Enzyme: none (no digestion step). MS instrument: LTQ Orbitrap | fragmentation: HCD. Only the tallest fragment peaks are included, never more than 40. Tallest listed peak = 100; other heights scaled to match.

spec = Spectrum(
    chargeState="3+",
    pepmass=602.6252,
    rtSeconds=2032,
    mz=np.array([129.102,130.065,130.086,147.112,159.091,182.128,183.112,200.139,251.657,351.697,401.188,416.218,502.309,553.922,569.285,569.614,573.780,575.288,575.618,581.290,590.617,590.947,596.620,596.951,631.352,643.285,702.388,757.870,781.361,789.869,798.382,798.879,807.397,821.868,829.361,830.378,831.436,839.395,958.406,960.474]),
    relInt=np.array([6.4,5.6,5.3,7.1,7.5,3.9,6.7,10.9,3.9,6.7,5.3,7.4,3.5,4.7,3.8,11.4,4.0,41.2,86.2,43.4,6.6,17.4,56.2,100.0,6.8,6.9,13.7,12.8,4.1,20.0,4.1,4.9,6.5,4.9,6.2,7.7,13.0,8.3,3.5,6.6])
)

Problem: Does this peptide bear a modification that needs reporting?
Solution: Yes. Mods: oxidation on M3.

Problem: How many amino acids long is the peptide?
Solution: Residues: 14.

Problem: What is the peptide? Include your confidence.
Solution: QVM(+15.99)REWEEAERQAK (confidence 0.99)

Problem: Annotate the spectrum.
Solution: {"p-NH3 3+": 596.95, "p-H2O 3+": 596.62, "p-CH4SO 3+": 581.29, "y12 2+": 789.87, "y6": 702.39, "y7": 831.44, "y12-CH4SO 2+": 757.87, "a2": 200.14, "y13 2+": 839.40, "b13 2+": 830.38, "immonium W": 159.09, "y7 2+": 416.22, "y1": 147.11, "b5-NH3": 643.29, "y5": 631.35, "y6 2+": 351.70, "y8": 960.47, "y1-H2O": 129.10, "b6-NH3": 829.36, "y1-NH3": 130.09, "b13-NH3 2+": 821.87, "y12-NH3 2+": 781.36, "y9 2+": 573.78, "y4 2+": 251.66, "b7-NH3": 958.41, "y4": 502.31}

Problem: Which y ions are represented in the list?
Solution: y1, y4, y5, y6, y7, y8, y9, y12 and y13.

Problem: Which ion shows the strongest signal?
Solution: m/z: 596.951 | Ion: p-NH3 3+ | Description: the whole peptide after loss of ammonia